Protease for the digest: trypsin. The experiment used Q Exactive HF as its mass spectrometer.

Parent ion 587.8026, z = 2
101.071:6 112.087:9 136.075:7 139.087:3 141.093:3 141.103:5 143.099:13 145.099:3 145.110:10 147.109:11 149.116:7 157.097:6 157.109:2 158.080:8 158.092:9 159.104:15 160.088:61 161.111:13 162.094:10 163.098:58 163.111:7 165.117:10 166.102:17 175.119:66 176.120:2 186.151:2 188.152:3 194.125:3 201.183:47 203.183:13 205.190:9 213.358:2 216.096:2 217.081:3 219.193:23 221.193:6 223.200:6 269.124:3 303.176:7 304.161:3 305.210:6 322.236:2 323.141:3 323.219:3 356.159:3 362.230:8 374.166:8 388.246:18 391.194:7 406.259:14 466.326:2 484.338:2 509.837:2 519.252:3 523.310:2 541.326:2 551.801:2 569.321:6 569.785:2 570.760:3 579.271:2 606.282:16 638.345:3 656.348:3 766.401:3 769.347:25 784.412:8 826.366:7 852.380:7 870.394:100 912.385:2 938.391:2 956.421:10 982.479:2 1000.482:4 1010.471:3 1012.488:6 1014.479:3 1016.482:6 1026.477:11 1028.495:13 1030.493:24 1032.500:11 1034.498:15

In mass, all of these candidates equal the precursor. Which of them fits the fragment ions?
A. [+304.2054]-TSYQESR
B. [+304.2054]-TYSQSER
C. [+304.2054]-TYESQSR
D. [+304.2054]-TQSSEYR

(B)
Matching b and y ions: 8 for A, 11 for B, 6 for C and 4 for D.

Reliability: near certain, 99%
Ion assignments: 101.071 -> imm(Q) | 112.087 -> imm(R-NH3) | 136.075 -> imm(Y) | 157.109 -> y(1)-H2O | 158.092 -> y(1)-NH3 | 175.119 -> y(1) | 304.161 -> y(2) | 305.210 -> intact tag | 374.166 -> y(3)-NH3 | 391.194 -> y(3) | 406.259 -> b(1) | 519.252 -> y(4) | 541.326 -> a(2) | 569.321 -> b(2) | 606.282 -> y(5) | 638.345 -> b(3)-H2O | 656.348 -> b(3) | 766.401 -> b(4)-H2O | 769.347 -> y(6) | 784.412 -> b(4) | 982.479 -> b(6)-H2O | 1000.482 -> b(6)